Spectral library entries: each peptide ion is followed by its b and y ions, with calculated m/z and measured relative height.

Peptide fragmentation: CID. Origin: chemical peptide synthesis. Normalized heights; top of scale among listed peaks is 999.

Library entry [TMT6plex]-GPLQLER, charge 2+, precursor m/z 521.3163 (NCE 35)
175.1190 420 <y_1>
287.1917 280 <b_1>
304.1616 40 <y_2>
378.2242 10 <y_6^2>
384.2444 10 <b_2>
417.2456 60 <y_3>
497.3285 280 <b_3>
545.3042 50 <y_4>
625.3871 769 <b_4>
658.3882 20 <y_5>
738.4711 430 <b_5>
755.4410 230 <y_6>
867.5137 999 <b_6>

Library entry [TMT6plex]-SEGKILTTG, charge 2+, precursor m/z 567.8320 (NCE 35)
177.0870 60 <y_2>
278.1347 250 <y_3>
316.1843 20 <b_4^2>
345.2133 40 <y_7^2>
372.7263 110 <b_5^2>
391.2187 130 <y_4>
429.2683 240 <b_6^2>
446.2448 20 <b_2>
479.7922 809 <b_7^2>
503.2663 100 <b_3>
504.3028 240 <y_5>
530.3160 659 <b_8^2>
631.3613 200 <b_4>
632.3978 40 <y_6>
744.4453 420 <b_5>
857.5294 999 <b_6>
958.5771 260 <b_7>

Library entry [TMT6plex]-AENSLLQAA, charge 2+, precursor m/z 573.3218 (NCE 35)
289.1506 272 <y_3>
402.2347 182 <y_4>
515.3188 91 <y_5>
744.4089 999 <b_5>
857.4930 818 <b_6>
985.5516 363 <b_7>